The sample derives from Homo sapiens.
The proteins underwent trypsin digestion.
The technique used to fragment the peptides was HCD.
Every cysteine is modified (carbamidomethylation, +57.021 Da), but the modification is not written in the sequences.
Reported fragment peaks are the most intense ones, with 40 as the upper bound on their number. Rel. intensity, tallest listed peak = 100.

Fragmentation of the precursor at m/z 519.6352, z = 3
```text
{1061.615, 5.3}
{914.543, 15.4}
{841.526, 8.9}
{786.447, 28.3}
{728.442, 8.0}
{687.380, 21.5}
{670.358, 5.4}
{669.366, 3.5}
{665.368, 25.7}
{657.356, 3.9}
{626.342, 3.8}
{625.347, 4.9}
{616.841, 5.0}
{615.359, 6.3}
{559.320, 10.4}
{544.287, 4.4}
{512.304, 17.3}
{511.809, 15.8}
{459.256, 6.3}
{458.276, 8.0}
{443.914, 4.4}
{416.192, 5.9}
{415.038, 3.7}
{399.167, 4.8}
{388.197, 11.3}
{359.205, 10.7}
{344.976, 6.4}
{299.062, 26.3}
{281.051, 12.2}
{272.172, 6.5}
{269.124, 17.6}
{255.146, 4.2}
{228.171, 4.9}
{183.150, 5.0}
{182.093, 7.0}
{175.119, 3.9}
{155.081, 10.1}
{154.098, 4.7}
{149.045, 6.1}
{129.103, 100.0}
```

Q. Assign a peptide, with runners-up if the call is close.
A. VKPGNFKVQTVSPR, very high, 98%

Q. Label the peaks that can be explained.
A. y1 = 175.119, y2 = 272.172, y3 = 359.205, y4 = 458.276, y5 = 559.320, y6 = 687.380, y7 = 786.447, y8 = 914.543, y9 = 1061.615, y11(2+) = 616.841, y12(2+) = 665.368, y12(3+) = 443.914, b2 = 228.171, y2-NH3 = 255.146, y6-H2O = 669.366, y6-NH3 = 670.358, b6-H2O = 625.347, internal PGN = 269.124, internal PGNF = 416.192, internal PGNFK = 544.287